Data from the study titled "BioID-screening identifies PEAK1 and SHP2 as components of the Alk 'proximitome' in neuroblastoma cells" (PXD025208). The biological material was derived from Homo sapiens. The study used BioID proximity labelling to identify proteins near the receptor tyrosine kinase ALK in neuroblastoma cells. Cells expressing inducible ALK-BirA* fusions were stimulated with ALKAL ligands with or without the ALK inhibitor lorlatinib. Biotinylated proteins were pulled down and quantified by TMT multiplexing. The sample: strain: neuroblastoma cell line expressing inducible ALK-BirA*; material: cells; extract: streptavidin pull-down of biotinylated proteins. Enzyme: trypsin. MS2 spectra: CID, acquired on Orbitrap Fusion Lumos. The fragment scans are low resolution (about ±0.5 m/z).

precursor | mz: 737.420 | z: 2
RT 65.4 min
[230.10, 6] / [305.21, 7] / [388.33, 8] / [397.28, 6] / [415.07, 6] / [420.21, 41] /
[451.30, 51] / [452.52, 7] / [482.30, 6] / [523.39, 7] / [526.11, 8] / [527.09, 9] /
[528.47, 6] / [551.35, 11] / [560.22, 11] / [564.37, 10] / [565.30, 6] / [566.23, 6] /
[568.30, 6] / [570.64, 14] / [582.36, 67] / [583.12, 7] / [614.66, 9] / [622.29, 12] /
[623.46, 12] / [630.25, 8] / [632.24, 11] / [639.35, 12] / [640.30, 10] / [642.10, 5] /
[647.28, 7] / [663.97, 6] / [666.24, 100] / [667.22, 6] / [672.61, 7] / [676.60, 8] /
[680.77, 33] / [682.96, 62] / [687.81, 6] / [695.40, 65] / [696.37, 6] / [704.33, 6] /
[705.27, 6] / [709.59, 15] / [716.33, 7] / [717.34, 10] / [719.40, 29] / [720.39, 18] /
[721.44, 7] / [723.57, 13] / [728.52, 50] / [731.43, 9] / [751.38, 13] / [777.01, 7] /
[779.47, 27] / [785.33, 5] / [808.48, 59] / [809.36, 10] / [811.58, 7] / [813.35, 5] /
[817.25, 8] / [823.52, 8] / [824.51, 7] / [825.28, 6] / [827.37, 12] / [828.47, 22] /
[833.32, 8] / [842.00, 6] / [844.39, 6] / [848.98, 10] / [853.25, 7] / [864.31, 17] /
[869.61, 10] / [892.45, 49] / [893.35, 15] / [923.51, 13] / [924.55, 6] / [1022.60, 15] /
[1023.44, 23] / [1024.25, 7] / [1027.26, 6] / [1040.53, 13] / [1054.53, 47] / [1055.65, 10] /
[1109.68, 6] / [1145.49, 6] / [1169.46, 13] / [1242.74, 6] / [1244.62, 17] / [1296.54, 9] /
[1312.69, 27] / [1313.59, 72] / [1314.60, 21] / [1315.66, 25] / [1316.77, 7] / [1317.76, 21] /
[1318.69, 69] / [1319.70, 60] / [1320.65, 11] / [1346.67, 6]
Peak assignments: 420.21 -> b1, 451.30 -> y1, 523.39 -> a2, 551.35 -> b2, 564.37 -> y2-H2O, 582.36 -> y2, 666.24 -> b3, 667.22 -> b3 isotope, 695.40 -> y3, 696.37 -> y3 isotope, 728.52 -> p-H2O++, 751.38 -> a4, 779.47 -> b4, 808.48 -> y4, 809.36 -> y4 isotope, 892.45 -> b5, 893.35 -> b5 isotope, 923.51 -> y5, 924.55 -> y5 isotope, 1023.44 -> b6, 1024.25 -> b6 isotope, 1054.53 -> y6, 1055.65 -> y6 isotope
Peptide call: [TMTpro]-DMDIIMK[TMTpro] (prob. 99%)
Modifications: a TMTpro tag on the N-terminus and a TMTpro tag on K7 | Elemental formula: C52[13C]14H114N10[15N]4O18S2 | Bond coverage: 6 of 6 | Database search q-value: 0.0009 | From protein: Serine/threonine-protein kinase RIO1 (RIOK1, Q9BRS2) | Location: 443-449 | Taxon: Homo sapiens | Order not shown by the fragments: none